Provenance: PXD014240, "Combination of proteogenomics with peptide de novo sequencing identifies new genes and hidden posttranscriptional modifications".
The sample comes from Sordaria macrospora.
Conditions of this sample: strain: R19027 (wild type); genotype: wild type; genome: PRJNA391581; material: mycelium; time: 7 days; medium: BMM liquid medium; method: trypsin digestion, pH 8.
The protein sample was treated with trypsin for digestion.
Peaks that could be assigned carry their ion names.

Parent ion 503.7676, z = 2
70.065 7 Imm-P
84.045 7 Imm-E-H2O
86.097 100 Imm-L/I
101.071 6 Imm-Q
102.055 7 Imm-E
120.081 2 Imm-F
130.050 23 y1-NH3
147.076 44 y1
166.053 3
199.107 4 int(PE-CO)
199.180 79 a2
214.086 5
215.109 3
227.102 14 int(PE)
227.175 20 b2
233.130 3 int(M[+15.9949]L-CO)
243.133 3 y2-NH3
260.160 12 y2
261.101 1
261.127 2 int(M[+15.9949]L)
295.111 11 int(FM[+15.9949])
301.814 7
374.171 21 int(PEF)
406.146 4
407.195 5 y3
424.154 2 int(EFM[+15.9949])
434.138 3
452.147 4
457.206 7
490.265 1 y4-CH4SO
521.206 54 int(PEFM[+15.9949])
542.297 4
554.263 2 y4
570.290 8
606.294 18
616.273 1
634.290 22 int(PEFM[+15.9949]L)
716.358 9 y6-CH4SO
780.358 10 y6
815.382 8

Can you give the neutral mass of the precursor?
Computed: 1005.521 Da. Method: (m/z − 1.00728) × 2.

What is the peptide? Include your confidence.
IIPEFM[+15.9949]LQ, 0.99

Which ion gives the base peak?
What appears at m/z 86.097 is Imm-L/I, namely the immonium ion of leucine or isoleucine.